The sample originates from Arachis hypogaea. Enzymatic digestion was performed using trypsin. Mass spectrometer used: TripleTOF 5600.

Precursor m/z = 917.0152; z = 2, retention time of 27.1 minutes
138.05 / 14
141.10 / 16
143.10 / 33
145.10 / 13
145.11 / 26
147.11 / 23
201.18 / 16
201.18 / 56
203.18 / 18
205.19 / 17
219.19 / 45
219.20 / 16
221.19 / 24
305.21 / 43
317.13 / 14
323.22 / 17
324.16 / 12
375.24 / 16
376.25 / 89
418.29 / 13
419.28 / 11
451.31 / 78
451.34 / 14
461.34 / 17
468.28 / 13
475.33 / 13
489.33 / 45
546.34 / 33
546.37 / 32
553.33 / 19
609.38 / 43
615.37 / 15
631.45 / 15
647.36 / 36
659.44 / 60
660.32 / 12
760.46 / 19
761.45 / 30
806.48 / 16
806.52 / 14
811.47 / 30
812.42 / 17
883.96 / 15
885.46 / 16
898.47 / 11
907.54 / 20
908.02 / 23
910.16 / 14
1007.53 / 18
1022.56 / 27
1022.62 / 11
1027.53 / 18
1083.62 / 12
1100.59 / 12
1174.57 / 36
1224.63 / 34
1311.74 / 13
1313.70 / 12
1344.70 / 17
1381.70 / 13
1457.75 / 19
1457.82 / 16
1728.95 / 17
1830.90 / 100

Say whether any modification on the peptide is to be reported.
Yes, it carries an iTRAQ 8-plex tag on the N-terminus and an iTRAQ 8-plex tag on K12.

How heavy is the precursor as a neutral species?
Evaluating 2 × (m/z − 1.00728) gives 1832.016 Da.

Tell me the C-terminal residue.
Lysine, K.

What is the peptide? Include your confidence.
1. [+304.2054]-ALGIFTDSDGTK[+304.2054] - secure, 99%

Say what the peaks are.
cleaved tag: 305.21
b1: 376.25
y1: 451.31
a2: 461.34
b2: 489.33
b3: 546.34
y3: 609.38
b4: 659.44
b5: 806.52
b6: 907.54
p-H2O 2+: 908.02
b7: 1022.56
y7: 1027.53
y8: 1174.57
b9: 1224.63
y10: 1344.70
y11: 1457.75

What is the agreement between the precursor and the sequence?
Using the theoretical m/z of 917.0143, one obtains an error of +1.0 ppm.